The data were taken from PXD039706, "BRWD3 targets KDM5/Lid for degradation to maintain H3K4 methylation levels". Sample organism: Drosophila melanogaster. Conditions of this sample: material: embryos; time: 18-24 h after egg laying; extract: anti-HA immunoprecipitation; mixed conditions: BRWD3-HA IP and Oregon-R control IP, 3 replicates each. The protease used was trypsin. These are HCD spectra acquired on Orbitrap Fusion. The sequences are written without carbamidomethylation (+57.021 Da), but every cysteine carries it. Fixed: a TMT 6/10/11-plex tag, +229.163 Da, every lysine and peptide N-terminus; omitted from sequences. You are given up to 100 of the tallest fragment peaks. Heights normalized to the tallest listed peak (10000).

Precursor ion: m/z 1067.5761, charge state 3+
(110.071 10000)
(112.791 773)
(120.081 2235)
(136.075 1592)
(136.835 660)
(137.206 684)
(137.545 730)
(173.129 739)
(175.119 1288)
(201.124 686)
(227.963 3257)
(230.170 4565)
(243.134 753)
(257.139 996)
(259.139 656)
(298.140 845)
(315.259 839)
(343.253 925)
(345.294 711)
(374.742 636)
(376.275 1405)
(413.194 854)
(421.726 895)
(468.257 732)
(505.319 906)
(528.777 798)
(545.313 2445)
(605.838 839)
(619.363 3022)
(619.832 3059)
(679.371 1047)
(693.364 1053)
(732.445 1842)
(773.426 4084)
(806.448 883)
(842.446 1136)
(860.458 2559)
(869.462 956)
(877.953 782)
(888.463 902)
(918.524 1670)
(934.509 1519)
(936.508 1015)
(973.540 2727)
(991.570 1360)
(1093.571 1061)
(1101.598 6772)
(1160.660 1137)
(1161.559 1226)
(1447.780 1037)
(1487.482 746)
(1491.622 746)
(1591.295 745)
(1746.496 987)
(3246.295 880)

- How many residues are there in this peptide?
  It has 24 residues.

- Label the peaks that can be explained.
  y_1 +K at 376.275, y_2 +E at 505.319, y_3 +N at 619.363, y_4 +L at 732.445, y_5 +W at 918.524, b_1 +L at 343.253, b_3 +SD at 545.313, b_5 +LD at 773.426, b_6 +S at 860.458, b_7 +L at 973.540, b_8 +Q at 1101.598, b_9++ +H at 619.832, b_10++ +F at 693.364, b_13++ +LGQ at 842.446, b_14-NH3++ at 869.462, a_1 at 315.259, int. SL-CO at 173.129, int. SL at 201.124, int. EL at 243.134, int. QHF at 413.194, H immonium at 110.071, F immonium at 120.081, intact tag at 230.170

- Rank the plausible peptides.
  LSDLDSLQHFLGQASAELQWLNEK, 99%

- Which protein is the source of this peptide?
  Short stop, isoform H (shot, A1Z9J3), residues 684 to 707.

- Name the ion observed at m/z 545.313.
  m/z 545.313 is labelled b_3, which refers to the first 3 residues (LSD), charge 1+.

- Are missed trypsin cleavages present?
  No missed sites.

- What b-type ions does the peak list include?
  b1, b3, b5, b6, b7, b8, b9, b10 and b13.